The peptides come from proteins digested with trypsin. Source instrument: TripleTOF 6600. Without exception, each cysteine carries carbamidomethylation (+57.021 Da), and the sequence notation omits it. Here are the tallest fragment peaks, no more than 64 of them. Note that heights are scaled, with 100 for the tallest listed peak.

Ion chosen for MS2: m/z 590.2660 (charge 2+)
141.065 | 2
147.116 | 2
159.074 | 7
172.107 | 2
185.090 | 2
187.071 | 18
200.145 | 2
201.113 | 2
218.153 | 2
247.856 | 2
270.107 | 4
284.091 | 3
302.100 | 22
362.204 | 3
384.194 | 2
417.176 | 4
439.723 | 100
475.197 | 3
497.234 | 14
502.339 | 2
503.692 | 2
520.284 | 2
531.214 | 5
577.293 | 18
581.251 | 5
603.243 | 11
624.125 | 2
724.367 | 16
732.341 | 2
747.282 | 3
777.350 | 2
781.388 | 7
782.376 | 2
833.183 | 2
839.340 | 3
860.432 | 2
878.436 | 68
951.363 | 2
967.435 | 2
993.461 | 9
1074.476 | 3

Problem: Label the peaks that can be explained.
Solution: y2 +AK = 218.153 | y6 = 577.293 | y7 +F = 724.367 | y8 +G = 781.388 | y9 +P = 878.436 | y9++ = 439.723 | y10 +D = 993.461 | y10++ = 497.234 | b2 +DA = 187.071 | b3 +D = 302.100 | b6 +PGF = 603.243 | b8 +GS = 747.282 | y9-H2O = 860.432 | b3-H2O = 284.091 | a2 = 159.074 | prec-H2O++ = 581.251 | internal DPG = 270.107 | internal DPGF = 417.176

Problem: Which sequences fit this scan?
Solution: {"DADPGFGSSQAK": 0.99}

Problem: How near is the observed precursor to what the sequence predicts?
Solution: Theoretical m/z 590.2675; mass error -2.5 ppm.